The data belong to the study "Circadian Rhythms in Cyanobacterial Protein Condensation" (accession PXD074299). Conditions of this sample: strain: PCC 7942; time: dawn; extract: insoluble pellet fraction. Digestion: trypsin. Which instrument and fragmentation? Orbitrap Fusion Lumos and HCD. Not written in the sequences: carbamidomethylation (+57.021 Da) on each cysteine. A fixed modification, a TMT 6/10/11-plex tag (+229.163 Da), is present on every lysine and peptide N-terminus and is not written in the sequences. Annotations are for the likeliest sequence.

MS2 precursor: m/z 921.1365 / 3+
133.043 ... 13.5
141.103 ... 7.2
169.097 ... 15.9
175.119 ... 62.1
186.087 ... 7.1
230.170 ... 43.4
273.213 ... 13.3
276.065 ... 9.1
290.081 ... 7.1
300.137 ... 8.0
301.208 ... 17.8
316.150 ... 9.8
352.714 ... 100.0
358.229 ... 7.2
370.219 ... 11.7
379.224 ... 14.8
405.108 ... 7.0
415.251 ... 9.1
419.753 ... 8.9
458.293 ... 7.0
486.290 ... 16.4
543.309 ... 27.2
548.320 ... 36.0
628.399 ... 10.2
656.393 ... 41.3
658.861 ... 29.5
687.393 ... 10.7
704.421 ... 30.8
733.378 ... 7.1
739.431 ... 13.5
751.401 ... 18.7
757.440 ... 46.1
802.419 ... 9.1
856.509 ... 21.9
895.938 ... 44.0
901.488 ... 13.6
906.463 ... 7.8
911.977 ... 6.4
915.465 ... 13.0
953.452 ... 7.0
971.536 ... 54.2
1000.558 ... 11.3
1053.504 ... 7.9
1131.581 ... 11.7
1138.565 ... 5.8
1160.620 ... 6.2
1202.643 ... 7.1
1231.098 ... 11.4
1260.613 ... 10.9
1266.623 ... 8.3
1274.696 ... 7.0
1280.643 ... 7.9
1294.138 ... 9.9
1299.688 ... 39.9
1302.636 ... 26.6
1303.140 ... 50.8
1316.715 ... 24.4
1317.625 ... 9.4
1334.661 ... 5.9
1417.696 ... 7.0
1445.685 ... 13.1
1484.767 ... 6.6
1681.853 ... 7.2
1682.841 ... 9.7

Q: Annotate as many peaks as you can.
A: imm(C(cam)) 133.04, int PA-CO 141.10, int PA 169.10, y(1) 175.12, int GQ 186.09, tag ion 230.17, a(1) 273.21, int DC 276.07, int CE 290.08, int PAM 300.14, b(1) 301.21, int TVD 316.15, y(5)^2 352.71, b(2) 358.23, int DCE 405.11, b(3) 415.25, a(4) 458.29, b(4) 486.29, b(5) 543.31, y(4) 548.32, a(6) 628.40, b(6) 656.39, y(11)^2 658.86, y(5)-NH3 687.39, y(5) 704.42, b(7)-H2O 739.43, y(13)^2 751.40, b(7) 757.44, y(6)-NH3 802.42, b(8) 856.51, y(15)^2 895.94, y(7)-NH3 901.49, p-NH3^3 915.47, y(16)^2 953.45, b(9) 971.54, y(8)-NH3 1000.56, y(18)^2 1053.50, y(20)^2 1138.57, y(10)-NH3 1202.64, y(23)^2 1231.10, b(11) 1260.61, b(23)^2 1294.14, y(11)-NH3 1299.69, y(11) 1316.72, b(12) 1317.63, a(13) 1417.70, b(13) 1445.69, y(13)-NH3 1484.77

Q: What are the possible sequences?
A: AGGAGLTVDCEGQPAMVVDRPYLR [high]

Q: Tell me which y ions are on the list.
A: y1, y4, y5, y11, y13, y15, y16, y18, y20 and y23.

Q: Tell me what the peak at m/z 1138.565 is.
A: The identity of the m/z 1138.565 peak is y(20)^2: the last 20 residues (GLTVDCEGQPAMVVDRPYLR), charge 2+.

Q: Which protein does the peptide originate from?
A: Glycine cleavage T-protein-like (Synpcc7942_0954, Q31PN5), residues 308 to 331.